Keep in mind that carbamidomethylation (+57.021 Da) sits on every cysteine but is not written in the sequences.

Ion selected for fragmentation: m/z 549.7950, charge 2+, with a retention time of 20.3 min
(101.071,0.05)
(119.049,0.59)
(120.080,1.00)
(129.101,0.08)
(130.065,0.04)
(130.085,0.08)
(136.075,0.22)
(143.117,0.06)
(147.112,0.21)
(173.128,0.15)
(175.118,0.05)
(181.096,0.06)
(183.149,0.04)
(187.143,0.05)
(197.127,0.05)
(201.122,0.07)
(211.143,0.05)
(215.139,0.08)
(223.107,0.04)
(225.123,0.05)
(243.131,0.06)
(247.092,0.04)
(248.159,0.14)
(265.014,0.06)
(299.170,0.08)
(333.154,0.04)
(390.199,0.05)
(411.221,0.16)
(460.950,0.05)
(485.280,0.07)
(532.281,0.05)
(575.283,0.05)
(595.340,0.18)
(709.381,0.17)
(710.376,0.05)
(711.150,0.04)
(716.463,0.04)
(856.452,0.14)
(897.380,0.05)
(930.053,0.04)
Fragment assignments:
ion	m/z
imm. F	120.080
y1-H2O	129.101
y1-NH3	130.085
imm. Y	136.075
y1	147.112
a2	215.139
b2-H2O	225.123
b2	243.131
y2	248.159
internal-NAL	299.170
internal-FNA	333.154
b3	390.199
y3	411.221
y8 2+	485.280
b5	575.283
y5	595.340
y6	709.381
y7	856.452
Putative peptide: [Formyl]-TLFNALYTK
Probability: 0.85
Formula: C52H79N11O15 | Error: -0.2 ppm | Explained intensity: 63% | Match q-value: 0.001 | Order not shown by the fragments: none

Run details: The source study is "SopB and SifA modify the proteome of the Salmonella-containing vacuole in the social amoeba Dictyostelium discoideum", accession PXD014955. The study covers Dictyostelium discoideum and Salmonella enterica subsp. enterica serovar Typhimurium str. 14028S. The sample: fraction: gel slice 6. Enzymatic digestion was performed using trypsin. Data were collected with HCD fragmentation on Q Exactive.